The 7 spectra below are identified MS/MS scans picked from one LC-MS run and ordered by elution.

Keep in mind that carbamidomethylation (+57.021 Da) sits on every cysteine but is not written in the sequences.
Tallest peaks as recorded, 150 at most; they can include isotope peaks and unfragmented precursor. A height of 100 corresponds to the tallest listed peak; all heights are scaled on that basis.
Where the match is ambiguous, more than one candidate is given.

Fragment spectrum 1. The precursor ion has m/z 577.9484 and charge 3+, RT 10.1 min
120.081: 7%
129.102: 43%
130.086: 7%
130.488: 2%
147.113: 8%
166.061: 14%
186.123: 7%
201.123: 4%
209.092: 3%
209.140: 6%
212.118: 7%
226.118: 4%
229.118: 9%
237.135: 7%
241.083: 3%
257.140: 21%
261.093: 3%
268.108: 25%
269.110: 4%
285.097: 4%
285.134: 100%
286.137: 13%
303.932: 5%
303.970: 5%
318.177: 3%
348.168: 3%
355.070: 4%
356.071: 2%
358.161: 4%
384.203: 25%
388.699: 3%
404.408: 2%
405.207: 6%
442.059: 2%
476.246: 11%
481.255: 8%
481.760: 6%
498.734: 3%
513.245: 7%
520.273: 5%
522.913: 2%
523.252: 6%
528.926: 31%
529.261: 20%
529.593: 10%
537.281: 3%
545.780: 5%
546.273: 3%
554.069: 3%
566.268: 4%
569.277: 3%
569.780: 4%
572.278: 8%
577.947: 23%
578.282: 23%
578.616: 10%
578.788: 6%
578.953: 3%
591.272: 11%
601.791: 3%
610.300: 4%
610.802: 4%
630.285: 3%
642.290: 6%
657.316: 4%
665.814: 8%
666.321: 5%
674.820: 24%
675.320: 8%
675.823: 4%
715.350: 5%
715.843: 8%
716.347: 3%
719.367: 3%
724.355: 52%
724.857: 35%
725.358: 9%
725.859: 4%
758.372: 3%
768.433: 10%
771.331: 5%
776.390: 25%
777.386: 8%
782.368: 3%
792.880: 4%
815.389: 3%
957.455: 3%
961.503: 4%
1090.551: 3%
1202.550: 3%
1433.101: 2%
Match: FHVEEEGKGKDASGNK
Estimated confidence: very high, 99%
Matched peaks: {"147.113": "y1", "318.177": "y3", "405.207": "y4", "476.246": "y5", "591.272": "y6", "719.367": "y7", "776.390": "y8", "388.699": "y8²⁺", "961.503": "y10", "481.255": "y10²⁺", "1090.551": "y11", "545.780": "y11²⁺", "610.300": "y12²⁺", "674.820": "y13²⁺", "724.355": "y14²⁺", "792.880": "y15²⁺", "528.926": "y15³⁺", "285.134": "b2", "384.203": "b3", "513.245": "b4", "642.290": "b5", "771.331": "b6", "129.102": "y1-H2O", "130.086": "y1-NH3", "758.372": "y8-H2O", "601.791": "y12-NH3²⁺", "665.814": "y13-H2O²⁺", "715.350": "y14-H2O²⁺", "715.843": "y14-NH3²⁺", "257.140": "a2", "572.278": "precursor-NH3³⁺", "577.947": "precursor³⁺", "186.123": "GK internal", "201.123": "VE-CO internal", "209.140": "HV-CO internal", "229.118": "VE internal", "237.135": "HV internal", "358.161": "VEE internal", "120.081": "immonium F", "286.137": "b2 iso1", "481.760": "y10²⁺ iso1", "529.261": "y15³⁺ iso1", "529.593": "y15³⁺ iso2", "578.282": "precursor³⁺ iso1", "578.616": "precursor³⁺ iso2", "578.953": "precursor³⁺ iso3", "610.802": "y12²⁺ iso1", "666.321": "y13-H2O²⁺ iso1", "675.320": "y13²⁺ iso1", "675.823": "y13²⁺ iso2", "716.347": "y14-NH3²⁺ iso1", "724.857": "y14²⁺ iso1", "725.358": "y14²⁺ iso2", "725.859": "y14²⁺ iso3"}

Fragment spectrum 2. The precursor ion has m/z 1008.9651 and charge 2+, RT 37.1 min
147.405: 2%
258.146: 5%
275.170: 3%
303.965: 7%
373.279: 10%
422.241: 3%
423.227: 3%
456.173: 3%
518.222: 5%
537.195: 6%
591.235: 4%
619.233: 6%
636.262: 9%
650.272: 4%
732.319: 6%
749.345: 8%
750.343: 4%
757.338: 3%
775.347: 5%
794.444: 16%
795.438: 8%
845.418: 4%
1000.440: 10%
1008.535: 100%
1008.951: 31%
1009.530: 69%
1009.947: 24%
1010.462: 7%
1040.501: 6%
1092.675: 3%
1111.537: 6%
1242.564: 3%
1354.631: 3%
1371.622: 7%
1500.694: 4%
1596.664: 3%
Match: SAETEKEMATMKEEFQK
Estimated confidence: high, 90%
Matched peaks: {"275.170": "y2", "422.241": "y3", "1040.501": "y8", "1111.537": "y9", "1242.564": "y10", "1371.622": "y11", "775.347": "b7", "258.146": "y2-NH3", "757.338": "b7-H2O", "1000.440": "precursor-NH3²⁺", "518.222": "EKEM internal"}

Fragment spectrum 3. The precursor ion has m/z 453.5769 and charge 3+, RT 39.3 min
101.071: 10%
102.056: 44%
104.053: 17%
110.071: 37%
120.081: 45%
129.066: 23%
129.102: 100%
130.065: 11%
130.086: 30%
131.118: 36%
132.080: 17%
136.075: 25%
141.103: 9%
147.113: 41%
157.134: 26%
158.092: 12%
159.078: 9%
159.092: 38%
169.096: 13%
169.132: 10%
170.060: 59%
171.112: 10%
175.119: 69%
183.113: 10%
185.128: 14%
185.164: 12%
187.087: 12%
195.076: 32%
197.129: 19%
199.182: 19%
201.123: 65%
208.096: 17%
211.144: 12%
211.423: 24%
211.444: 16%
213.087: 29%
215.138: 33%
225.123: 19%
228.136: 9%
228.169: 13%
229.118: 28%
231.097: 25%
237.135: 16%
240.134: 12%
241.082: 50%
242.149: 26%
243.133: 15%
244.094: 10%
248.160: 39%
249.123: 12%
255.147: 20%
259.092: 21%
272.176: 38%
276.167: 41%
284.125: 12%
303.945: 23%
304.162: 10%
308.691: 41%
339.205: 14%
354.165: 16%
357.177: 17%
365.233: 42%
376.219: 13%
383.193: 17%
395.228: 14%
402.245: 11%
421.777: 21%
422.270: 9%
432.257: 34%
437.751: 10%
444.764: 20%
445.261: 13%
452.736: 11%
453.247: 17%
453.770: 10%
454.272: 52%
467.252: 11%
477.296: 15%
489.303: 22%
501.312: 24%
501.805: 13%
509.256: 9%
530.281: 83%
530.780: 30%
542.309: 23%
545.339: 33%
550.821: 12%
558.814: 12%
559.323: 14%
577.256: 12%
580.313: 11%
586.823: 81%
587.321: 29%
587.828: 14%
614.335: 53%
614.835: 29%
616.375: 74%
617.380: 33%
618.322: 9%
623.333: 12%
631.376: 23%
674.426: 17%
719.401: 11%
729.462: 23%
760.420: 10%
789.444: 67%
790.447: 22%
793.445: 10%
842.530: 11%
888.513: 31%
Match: EEEELIALKER
Estimated confidence: very high, 99%
Matched peaks: {"175.119": "y1", "304.162": "y2", "432.257": "y3", "545.339": "y4", "616.375": "y5", "308.691": "y5²⁺", "729.462": "y6", "365.233": "y6²⁺", "421.777": "y7²⁺", "550.821": "y9²⁺", "259.092": "b2", "158.092": "y1-NH3", "477.296": "y8-H2O²⁺", "542.309": "y9-NH3²⁺", "241.082": "b2-H2O", "102.056": "a1", "231.097": "a2", "617.380": "y5 iso1"}

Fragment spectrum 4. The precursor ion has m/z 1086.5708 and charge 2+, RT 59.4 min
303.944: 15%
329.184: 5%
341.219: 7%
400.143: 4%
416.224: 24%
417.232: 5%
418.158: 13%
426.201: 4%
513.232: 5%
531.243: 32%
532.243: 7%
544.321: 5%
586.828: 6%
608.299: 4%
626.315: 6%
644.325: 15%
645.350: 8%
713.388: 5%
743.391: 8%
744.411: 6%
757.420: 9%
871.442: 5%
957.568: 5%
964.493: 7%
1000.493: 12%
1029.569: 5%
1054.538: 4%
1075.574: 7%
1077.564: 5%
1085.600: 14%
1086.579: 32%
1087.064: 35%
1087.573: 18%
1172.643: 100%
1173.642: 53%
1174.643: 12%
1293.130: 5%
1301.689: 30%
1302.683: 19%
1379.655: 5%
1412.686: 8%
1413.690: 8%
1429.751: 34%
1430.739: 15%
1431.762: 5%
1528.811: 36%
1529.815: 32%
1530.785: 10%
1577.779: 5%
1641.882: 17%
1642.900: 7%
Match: DSSGALIVQEPPSFVTKPGSR
Estimated confidence: high, 90%
Matched peaks: {"416.224": "y4", "544.321": "y5", "1075.574": "y10", "1172.643": "y11", "586.828": "y11²⁺", "1301.689": "y12", "1429.751": "y13", "1528.811": "y14", "1641.882": "y15", "418.158": "b5", "531.243": "b6", "644.325": "b7", "743.391": "b8", "871.442": "b9", "1000.493": "b10", "400.143": "b5-H2O", "513.232": "b6-H2O", "626.315": "b7-H2O", "1077.564": "precursor-H2O²⁺", "329.184": "SGAL internal", "341.219": "IVQ internal", "532.243": "b6 iso1", "1173.642": "y11 iso1", "1174.643": "y11 iso2", "1302.683": "y12 iso1", "1529.815": "y14 iso1"}

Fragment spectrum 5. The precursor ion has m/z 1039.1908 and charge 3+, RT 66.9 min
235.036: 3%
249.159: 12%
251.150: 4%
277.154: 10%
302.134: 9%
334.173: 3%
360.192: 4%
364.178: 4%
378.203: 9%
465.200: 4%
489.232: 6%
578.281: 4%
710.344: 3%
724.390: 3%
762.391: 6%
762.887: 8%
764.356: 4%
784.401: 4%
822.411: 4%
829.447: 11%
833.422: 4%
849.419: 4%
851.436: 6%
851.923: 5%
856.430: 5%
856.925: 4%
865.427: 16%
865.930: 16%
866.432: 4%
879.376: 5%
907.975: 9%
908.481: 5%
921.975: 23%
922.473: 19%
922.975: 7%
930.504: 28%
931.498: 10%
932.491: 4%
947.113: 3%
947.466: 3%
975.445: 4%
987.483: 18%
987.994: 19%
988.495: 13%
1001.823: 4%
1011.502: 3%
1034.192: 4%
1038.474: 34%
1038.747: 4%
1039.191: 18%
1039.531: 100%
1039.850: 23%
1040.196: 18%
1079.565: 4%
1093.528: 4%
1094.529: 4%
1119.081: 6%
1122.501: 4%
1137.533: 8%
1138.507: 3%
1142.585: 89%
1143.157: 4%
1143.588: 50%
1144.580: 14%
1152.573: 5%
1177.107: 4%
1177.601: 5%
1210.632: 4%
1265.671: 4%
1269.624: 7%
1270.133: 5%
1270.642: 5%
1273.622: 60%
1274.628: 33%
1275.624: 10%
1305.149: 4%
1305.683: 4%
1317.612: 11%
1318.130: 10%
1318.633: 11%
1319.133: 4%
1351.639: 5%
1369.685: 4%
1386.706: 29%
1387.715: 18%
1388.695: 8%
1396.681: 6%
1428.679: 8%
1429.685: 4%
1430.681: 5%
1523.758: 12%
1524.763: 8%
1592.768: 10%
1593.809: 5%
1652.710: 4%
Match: LYTEAWDKDKTQIHIMPDTPEIMLAR
Estimated confidence: very high, 99%
Matched peaks: {"829.447": "y7", "930.504": "y8", "1142.585": "y10", "1273.622": "y11", "1386.706": "y12", "1523.758": "y13", "762.391": "y13²⁺", "1119.081": "y19²⁺", "1269.624": "y21²⁺", "1305.149": "y22²⁺", "1369.685": "y23²⁺", "277.154": "b2", "378.203": "b3", "578.281": "b5", "764.356": "b6", "879.376": "b7", "1122.501": "b9", "1351.639": "b11", "1592.768": "b13", "865.427": "b14²⁺", "921.975": "b15²⁺", "987.483": "b16²⁺", "1093.528": "b18²⁺", "360.192": "b3-H2O", "489.232": "b4-H2O", "856.430": "b14-H2O²⁺", "249.159": "a2", "1039.191": "precursor³⁺", "251.150": "IH internal", "302.134": "TEA internal", "762.887": "y13²⁺ iso1", "856.925": "b14-H2O²⁺ iso1", "865.930": "b14²⁺ iso1", "866.432": "b14²⁺ iso2", "922.473": "b15²⁺ iso1", "922.975": "b15²⁺ iso2", "1143.588": "y10 iso1", "1270.133": "y21²⁺ iso1", "1270.642": "y21²⁺ iso2", "1274.628": "y11 iso1", "1275.624": "y11 iso2", "1387.715": "y12 iso1", "1524.763": "y13 iso1"}

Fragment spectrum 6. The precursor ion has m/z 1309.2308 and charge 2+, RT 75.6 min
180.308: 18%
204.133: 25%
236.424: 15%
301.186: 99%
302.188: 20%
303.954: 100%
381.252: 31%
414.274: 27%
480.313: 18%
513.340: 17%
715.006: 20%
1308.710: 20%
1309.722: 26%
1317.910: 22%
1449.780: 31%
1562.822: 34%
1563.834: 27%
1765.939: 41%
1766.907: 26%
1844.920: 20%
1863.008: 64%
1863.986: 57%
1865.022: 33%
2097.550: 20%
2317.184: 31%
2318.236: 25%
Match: ALLTVQEPPSFVKEPEPLEVLPGK
Estimated confidence: high, 90%
Matched peaks: {"204.133": "y2", "301.186": "y3", "414.274": "y4", "513.340": "y5", "1765.939": "b16", "1863.008": "b17", "381.252": "b4-H2O", "480.313": "b5-H2O", "302.188": "y3 iso1"}

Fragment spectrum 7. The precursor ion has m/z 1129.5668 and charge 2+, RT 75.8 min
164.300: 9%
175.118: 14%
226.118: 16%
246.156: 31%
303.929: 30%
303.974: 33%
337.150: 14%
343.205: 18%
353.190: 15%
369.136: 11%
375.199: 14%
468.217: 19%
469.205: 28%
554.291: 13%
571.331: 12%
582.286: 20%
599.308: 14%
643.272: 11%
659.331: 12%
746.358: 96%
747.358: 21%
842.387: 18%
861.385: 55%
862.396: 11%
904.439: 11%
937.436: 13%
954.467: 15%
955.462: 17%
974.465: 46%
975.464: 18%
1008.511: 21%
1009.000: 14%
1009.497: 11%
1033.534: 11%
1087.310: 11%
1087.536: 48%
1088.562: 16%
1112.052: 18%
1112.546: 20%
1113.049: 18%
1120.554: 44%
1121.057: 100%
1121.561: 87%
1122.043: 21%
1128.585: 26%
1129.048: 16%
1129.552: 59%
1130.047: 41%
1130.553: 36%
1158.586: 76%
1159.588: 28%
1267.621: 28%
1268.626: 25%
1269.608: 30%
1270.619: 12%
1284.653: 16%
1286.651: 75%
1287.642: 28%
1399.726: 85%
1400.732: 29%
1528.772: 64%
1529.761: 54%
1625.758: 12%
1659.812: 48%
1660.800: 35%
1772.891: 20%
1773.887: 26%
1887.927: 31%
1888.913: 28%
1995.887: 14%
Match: QNKDLMELQALIDSHFEAR
Estimated confidence: very high, 99%
Matched peaks: {"175.118": "y1", "246.156": "y2", "375.199": "y3", "659.331": "y5", "746.358": "y6", "861.385": "y7", "974.465": "y8", "1087.536": "y9", "1158.586": "y10", "1286.651": "y11", "1399.726": "y12", "1528.772": "y13", "1659.812": "y14", "1772.891": "y15", "1887.927": "y16", "1008.511": "y17²⁺", "599.308": "b5", "1284.653": "b11", "1269.608": "y11-NH3", "353.190": "b3-H2O", "468.217": "b4-H2O", "469.205": "b4-NH3", "582.286": "b5-NH3", "954.467": "b8-H2O", "955.462": "b8-NH3", "1267.621": "b11-NH3", "343.205": "a3", "1120.554": "precursor-H2O²⁺", "1121.057": "precursor-NH3²⁺", "747.358": "y6 iso1", "862.396": "y7 iso1", "975.464": "y8 iso1", "1121.561": "precursor-NH3²⁺ iso1", "1159.588": "y10 iso1", "1268.626": "b11-NH3 iso1", "1270.619": "y11-NH3 iso1", "1400.732": "y12 iso1", "1773.887": "y15 iso1"}

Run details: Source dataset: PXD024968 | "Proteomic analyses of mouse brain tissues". Species: Mus musculus. The enzyme used for digestion was trypsin. Acquired on Q Exactive HF with HCD.